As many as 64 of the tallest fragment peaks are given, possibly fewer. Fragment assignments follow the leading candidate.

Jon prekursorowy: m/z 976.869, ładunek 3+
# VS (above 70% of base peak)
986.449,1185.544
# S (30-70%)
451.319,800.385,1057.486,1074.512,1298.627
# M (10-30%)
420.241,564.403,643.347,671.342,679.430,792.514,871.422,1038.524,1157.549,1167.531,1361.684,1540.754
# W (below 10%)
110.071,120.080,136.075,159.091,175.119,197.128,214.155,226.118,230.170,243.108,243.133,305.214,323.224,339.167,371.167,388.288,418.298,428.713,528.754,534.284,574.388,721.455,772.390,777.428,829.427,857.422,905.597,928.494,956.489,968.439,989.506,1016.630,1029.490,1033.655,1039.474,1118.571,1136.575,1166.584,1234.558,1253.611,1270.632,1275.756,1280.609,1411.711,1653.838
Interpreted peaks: imm. H = 110.071; internal NQ = 243.108; internal LE = 243.133; cleaved tag = 305.214; internal NQQ = 371.167; b1 = 420.241; y1 = 451.319; b3 = 534.284; y2 = 564.403; a4 = 643.347; b4 = 671.342; y3 = 679.430; a5 = 772.390; y4 = 792.514; b5 = 800.385; b6 = 871.422; y5 = 905.597; b7-H2O = 968.439; b7 = 986.449; y6-NH3 = 1016.630; a8 = 1029.490; y6 = 1033.655; b8-H2O = 1039.474; b8 = 1057.486; a9 = 1157.549; b9-H2O = 1167.531; b9 = 1185.544; a10 = 1270.632; y8 = 1275.756; b10-H2O = 1280.609; b10 = 1298.627; b11 = 1411.711; b12 = 1540.754; b13 = 1653.838
Peptide call: [+304.2071]-N[+0.9840]GGHEADAQILELNQQLLDLK[+304.2071]
Assignment confidence: 0.99
Chemical formula: C115[13C]14H212N30[15N]4O42
Matched intensity: 79%
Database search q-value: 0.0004
Protein match: Microtubule-associated protein RP/EB family member 3 (Mapre3, Q6PER3)
Residues: 193-213
Measured neutral mass: 2927.585 Da
Stretches of unproven order: N14-Q15

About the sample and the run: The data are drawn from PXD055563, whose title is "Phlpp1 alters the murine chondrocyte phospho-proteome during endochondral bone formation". This one is from Mus musculus. Conditions of this sample: material: chondrocytes; extract: total protein (unenriched); fraction: 09. Peptides were produced with trypsin as the protease. Acquisition was done on Orbitrap Fusion Lumos.